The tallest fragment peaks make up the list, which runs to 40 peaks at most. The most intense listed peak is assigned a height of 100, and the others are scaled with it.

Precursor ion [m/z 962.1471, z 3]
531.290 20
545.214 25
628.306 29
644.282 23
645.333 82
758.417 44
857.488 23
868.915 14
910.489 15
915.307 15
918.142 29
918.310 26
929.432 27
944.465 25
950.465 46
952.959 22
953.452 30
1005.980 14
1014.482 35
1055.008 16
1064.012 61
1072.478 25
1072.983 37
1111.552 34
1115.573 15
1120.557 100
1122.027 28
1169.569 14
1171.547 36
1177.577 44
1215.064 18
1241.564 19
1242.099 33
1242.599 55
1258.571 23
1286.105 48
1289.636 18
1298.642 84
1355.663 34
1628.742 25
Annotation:
y4	531.290
y5-NH3	628.306
y5	645.333
y6	758.417
y7	857.488
b18(2+)	1014.482
b19-H2O(2+)	1055.008
b19(2+)	1064.012
b20-H2O(2+)	1111.552
y9	1115.573
b20(2+)	1120.557
b21(2+)	1177.577
b22(2+)	1242.099
b22(2+)+i	1242.599
b23-H2O(2+)	1289.636
b23(2+)	1298.642
b24(2+)	1355.663
Proposed sequence: IGM[Oxidation]ISEIVHLEETATEEEVLNELNR (confidence 0.90)
Error: +0.8 ppm | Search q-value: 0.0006 | Organism: Staphylococcus aureus | Precursor neutral mass: 2883.419 Da

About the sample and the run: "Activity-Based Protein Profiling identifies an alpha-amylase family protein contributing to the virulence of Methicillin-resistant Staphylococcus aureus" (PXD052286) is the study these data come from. Sample: Staphylococcus aureus. Sample details: strain: USA300 JE2; material: cells; medium: tryptic soy agar with 100 mM MgCl2; time: 24 h growth; extract: streptavidin enrichment of probe-labelled proteins. Protease used: trypsin. Data were collected with CID fragmentation on LTQ Orbitrap.